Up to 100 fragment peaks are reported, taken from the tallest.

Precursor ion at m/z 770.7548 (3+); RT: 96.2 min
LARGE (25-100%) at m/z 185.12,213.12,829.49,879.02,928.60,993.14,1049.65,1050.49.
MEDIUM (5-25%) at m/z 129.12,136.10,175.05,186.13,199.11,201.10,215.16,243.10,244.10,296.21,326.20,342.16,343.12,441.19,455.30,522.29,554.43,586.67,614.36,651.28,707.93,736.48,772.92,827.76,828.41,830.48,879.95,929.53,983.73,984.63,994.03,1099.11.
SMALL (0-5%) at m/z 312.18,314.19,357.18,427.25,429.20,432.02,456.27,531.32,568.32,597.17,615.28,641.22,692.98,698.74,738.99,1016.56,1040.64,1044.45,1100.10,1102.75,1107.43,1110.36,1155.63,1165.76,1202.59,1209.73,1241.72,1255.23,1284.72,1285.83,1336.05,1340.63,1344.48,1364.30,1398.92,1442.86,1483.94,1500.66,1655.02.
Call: LVLEVVDAGIEEWGADRIGIR (prob. 99%)
Modifications: none
Share of listed intensity explained: 62%
Backbone bonds with an ion: 13 of 20
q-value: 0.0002
Observed mass: 2309.243 Da
Matched peaks:
* 175.05 = y1
* 614.36 = y5
* 522.29 = y9²⁺
* 651.28 = y11²⁺
* 707.93 = y12²⁺
* 736.48 = y13²⁺
* 829.49 = y15²⁺
* 879.02 = y16²⁺
* 928.60 = y17²⁺
* 993.14 = y18²⁺
* 1049.65 = y19²⁺
* 1099.11 = y20²⁺
* 213.12 = b2
* 326.20 = b3
* 455.30 = b4
* 554.43 = b5
* 983.73 = b18²⁺
* 441.19 = y4-NH3
* 1040.64 = y19-H2O²⁺
* 185.12 = a2
* 427.25 = a4
* 456.27 = b4 13C

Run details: The peptides come from proteins digested with trypsin. Setup: Orbitrap Fusion, HCD. Low-resolution MS/MS; allow 0.5 m/z on fragment masses.